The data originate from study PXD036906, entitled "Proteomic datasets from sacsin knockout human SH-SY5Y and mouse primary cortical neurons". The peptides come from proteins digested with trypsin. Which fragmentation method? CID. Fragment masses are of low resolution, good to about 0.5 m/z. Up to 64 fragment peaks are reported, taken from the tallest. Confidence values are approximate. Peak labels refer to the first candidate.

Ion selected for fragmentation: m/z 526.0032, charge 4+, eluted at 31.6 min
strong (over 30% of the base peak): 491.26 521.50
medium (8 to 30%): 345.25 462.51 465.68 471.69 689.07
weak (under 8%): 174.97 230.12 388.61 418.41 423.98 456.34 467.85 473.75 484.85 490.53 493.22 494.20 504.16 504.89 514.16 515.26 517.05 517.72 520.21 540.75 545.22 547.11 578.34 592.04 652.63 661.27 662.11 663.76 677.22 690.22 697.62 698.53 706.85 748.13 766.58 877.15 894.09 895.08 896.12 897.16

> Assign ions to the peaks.
y6+ (689.07); y6++ (345.25); y8++ (473.75); b6++ (456.34); b7++ (504.89); b8++ (578.34); b10++ (706.85); b10+++ (471.69); b10-H2O+++ or y8-NH3++ (465.68); prec-H2O++++ (521.50); y6+ iso1 (690.22)

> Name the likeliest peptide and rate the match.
{"(tmt)-THTGERPFPC(cam)PEC(cam)GAR": "confident, 99%"}